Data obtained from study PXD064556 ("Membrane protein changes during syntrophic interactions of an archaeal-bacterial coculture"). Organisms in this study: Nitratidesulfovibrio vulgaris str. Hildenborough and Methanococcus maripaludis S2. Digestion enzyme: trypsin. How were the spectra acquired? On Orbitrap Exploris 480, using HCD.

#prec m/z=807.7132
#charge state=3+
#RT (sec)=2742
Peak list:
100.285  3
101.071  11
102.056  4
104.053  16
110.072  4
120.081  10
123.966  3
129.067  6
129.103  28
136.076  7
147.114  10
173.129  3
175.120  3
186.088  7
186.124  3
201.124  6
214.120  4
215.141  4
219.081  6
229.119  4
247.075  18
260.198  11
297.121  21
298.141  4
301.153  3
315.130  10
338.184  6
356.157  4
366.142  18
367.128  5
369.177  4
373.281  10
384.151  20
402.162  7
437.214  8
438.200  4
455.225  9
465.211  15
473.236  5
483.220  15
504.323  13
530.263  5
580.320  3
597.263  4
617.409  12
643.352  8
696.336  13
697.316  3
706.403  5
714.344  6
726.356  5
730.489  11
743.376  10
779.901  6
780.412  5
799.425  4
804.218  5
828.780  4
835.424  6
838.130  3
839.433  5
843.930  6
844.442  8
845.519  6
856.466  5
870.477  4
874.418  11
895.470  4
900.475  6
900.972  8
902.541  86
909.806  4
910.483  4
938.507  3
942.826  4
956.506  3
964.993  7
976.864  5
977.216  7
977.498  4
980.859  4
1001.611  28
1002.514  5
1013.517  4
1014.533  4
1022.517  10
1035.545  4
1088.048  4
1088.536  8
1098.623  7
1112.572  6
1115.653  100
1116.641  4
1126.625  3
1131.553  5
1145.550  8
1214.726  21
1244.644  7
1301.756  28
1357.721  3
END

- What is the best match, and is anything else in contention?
  MDMDELQNSILEKMYLEYR
Certainty: high, 99%

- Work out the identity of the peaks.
  y1: 175.120
y2: 338.184
y4: 580.320
y5: 743.376
y6: 874.418
y7: 1002.514
y8: 1131.553
y9: 1244.644
y10: 1357.721
y12 2+: 779.901
y13 2+: 843.930
y14 2+: 900.475
y15 2+: 964.993
y16 2+: 1022.517
y17 2+: 1088.048
y18 2+: 1145.550
b2: 247.075
y5-NH3: 726.356
y13-NH3 2+: 835.424
y16-H2O 2+: 1013.517
a2: 219.081
imm Q: 101.071
imm E: 102.056
imm M: 104.053
imm Y: 136.076
y14 2+ iso1: 900.972
Probably mixed in: EGQSVNVGDILMIIK (2+), giving y1 147.114, y2 260.198, b3 315.130, y3 373.281, b4 402.162, y4 504.323, y5 617.409, b7 714.344, y6 730.489, y7 845.519, y8 902.541, y9 1001.611, y10 1115.653, y11 1214.726, y12 1301.756